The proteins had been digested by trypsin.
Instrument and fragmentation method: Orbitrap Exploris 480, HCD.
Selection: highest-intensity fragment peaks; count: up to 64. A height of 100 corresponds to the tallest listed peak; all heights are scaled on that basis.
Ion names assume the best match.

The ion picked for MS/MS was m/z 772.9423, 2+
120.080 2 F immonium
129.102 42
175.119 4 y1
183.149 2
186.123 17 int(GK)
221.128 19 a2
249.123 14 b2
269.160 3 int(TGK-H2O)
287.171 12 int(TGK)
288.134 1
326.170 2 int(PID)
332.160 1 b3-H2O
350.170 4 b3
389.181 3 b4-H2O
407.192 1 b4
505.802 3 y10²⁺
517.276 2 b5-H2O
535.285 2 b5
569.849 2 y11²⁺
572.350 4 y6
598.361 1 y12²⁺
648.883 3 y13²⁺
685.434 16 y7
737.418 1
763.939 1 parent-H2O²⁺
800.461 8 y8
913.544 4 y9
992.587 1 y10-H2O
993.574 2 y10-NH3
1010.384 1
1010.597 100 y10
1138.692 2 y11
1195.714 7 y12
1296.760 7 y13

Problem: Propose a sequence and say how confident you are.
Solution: TFTGKPIDLGGLAVR (very strong)

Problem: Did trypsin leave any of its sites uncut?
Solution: No site was missed.

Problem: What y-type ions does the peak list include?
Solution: y1, y6, y7, y8, y9, y10, y11, y12 and y13.

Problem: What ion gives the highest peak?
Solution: m/z 1010.597 is y10: the last 10 residues (PIDLGGLAVR), charge 1+.

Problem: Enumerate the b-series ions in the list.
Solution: b2, b3, b4 and b5.